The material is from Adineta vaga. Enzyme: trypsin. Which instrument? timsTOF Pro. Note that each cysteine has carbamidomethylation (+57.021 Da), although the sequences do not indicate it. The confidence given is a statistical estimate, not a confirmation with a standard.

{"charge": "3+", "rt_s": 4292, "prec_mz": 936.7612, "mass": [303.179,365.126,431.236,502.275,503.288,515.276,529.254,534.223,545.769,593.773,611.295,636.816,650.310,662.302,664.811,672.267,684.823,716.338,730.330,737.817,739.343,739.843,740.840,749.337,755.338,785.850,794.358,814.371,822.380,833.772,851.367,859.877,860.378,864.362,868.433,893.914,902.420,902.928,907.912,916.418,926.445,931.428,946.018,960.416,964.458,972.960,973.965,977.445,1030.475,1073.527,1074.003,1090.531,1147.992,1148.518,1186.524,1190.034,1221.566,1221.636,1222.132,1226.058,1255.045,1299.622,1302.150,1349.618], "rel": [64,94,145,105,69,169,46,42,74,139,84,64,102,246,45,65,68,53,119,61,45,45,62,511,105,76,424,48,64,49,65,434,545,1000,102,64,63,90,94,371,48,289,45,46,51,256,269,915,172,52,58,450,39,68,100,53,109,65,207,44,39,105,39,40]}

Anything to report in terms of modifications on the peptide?
No reportable modification.

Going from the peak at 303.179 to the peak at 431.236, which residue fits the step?
Between the peaks lies a gap of 128.057, matching glutamine (Q), for which the residue mass is 128.059.

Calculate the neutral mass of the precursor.
From (m/z − 1.00728) × 3 we get 2807.262 Da.

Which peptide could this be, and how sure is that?
1) MNLRPGQEMELCQMILDSCAQQR	0.99

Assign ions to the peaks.
864.362 (y7), 977.445 (y8), 860.378 (b14 2+ 13C), 749.337 (y6), 1090.531 (y9), 859.877 (b14 2+), 794.358 (b13 2+), 916.418 (b15 2+), 972.960 (b16 2+), 662.302 (y5), 1030.475 (b17 2+), 515.276 (b4), 431.236 (y3), 593.773 (b10 2+), 730.330 (b12 2+), 1221.566 (y10), 502.275 (y4), 1299.622 (b11), 755.338 (y12 2+), 650.310 (b11 2+), 1186.524 (b10), 907.912 (b15-NH3 2+), 611.295 (y10 2+), 785.850 (b13-NH3 2+), 545.769 (y9 2+), 672.267 (PGQEME internal), 851.367 (b14-NH3 2+), 303.179 (y2), 1074.003 (b18 2+), 964.458 (b16-NH3 2+), 926.445 (b8), 960.416 (y8-NH3), 529.254 (b9 2+), 1349.618 (y11)

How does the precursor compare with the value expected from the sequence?
Taking 936.7621 as the calculated m/z, the error equals -1.0 ppm.

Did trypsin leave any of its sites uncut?
Zero missed sites.

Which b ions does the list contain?
b4, b8, b9, b10, b11, b12, b13, b14, b15, b16, b17 and b18.

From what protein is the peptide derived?
MI domain-containing protein (EDS130_LOCUS4900, A0A813SMQ9, Adineta ricciae), residues 488 to 510 (shared; other genes: 11).